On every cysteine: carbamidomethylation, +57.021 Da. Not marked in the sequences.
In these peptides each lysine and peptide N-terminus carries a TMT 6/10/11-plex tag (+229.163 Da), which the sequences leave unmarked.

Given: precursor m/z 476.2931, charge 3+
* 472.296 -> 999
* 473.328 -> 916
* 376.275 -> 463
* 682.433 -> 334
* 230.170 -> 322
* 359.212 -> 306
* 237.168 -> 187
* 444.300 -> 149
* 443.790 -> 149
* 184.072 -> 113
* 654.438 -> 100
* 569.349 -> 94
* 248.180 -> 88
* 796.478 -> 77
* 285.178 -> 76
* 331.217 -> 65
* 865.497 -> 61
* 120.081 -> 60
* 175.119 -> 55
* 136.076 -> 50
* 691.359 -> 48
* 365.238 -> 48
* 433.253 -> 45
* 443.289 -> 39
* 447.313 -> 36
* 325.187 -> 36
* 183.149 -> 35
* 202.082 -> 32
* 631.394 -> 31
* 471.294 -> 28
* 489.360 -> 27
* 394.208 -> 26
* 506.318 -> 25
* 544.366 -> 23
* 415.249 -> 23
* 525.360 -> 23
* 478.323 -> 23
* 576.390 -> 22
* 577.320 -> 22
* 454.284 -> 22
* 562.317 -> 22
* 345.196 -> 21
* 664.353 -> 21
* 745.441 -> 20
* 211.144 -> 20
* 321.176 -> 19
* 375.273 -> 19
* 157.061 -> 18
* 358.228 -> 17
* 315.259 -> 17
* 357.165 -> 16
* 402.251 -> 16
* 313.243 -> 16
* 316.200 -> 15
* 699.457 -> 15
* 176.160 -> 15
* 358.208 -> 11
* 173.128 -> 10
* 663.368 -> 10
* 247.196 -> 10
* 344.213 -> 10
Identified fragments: y1 376.275, y2 473.328, y2++ 237.168, y3 544.366, y4 631.394, y4++ 316.200, y5 745.441, b1 359.212, b2 472.296, b3 569.349, b4 682.433, b5 796.478, b2-H2O 454.284, b6-H2O 865.497, a1 331.217, a2 444.300, a4 654.438, int(IP-CO) 183.149, int(NS-H2O) 184.072, int(NS) 202.082, int(IP) 211.144, int(PLN) 325.187, intact tag 230.170
Suggested sequence: EIPLNSAPK
Match confidence: very high
Close rivals: none found
Intensity explained: 79% | Backbone bonds with an ion: 8 of 8 | Neutral mass: 1425.857 Da

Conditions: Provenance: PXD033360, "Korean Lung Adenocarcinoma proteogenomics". The material is from Homo sapiens. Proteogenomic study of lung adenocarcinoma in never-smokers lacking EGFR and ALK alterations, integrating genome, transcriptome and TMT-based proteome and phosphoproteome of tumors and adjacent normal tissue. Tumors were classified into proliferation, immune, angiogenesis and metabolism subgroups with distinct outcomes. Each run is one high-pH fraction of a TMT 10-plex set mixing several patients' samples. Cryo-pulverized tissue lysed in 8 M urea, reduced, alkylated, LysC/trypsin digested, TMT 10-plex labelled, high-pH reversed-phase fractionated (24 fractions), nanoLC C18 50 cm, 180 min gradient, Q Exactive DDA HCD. Digestion enzyme: trypsin. Acquired on Q Exactive with HCD.